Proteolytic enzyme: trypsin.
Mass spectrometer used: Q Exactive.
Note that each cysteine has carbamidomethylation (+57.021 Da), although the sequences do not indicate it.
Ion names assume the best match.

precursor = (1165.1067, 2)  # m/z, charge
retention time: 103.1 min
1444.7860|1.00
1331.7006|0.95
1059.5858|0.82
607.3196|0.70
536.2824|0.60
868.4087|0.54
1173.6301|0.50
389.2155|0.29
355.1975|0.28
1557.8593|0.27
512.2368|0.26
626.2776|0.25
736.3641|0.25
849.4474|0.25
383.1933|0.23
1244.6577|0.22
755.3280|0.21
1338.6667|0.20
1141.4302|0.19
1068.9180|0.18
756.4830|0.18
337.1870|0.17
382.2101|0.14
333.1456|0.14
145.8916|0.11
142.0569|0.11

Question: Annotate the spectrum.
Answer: y_4 (389.2155), y_5 +F (536.2824), y_6 +A (607.3196), y_7 +E (736.3641), y_8 +L (849.4474), y_10 +PL (1059.5858), y_11 +N (1173.6301), y_12 +A (1244.6577), y_13 +S (1331.7006), y_14 +I (1444.7860), y_15 +I (1557.8593), b_4-H2O (382.2101), b_4-NH3 (383.1933), b_5-NH3 (512.2368), b_6-H2O (626.2776), b_7-NH3 (755.3280), b_8-NH3 (868.4087)

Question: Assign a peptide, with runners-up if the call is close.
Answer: QGTLEDQIISANPLLEAFGNAK
Confidence in the match: confident, 99%

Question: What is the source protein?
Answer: Myosin-2 (Myh2, G3UW82), residues 216 to 237 (shared; other genes: 3).

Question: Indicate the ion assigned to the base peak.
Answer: What appears at m/z 1444.7860 is y_14, namely the last 14 residues (ISANPLLEAFGNAK), charge 1+.